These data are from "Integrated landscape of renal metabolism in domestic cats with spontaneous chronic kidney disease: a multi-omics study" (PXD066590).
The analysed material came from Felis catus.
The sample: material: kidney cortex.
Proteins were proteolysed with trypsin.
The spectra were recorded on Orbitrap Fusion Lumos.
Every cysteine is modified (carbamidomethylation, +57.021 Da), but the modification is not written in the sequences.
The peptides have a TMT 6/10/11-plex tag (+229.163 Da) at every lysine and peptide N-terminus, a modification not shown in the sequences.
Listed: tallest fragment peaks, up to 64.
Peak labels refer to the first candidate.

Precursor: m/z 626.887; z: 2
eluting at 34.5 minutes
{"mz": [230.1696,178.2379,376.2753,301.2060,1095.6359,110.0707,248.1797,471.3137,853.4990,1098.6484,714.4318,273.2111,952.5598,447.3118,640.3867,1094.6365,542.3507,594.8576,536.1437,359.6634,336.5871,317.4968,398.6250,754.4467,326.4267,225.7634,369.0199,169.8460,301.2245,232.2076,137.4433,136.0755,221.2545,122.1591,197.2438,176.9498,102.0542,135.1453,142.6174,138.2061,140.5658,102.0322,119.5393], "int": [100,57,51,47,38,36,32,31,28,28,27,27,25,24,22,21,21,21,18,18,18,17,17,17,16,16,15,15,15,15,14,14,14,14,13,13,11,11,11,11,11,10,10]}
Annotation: 136.08 immonium Y | 230.17 intact tag | 273.21 a1 | 301.21 b1 | 376.28 y1 | 471.31 b3 | 542.35 b4 | 640.39 y3 | 714.43 b6 | 853.50 y6 | 952.56 y7
Rank 1: AVAAATYK [0.99]
Modifications: only the fixed ones; Elemental formula: C52[13C]8H99N11[15N]2O15; Matched intensity: 40%; From protein: RRM domain-containing protein (SART3, A0ABI8A6E9); Taxon: Felis catus; Order not fixed by the main ion series: none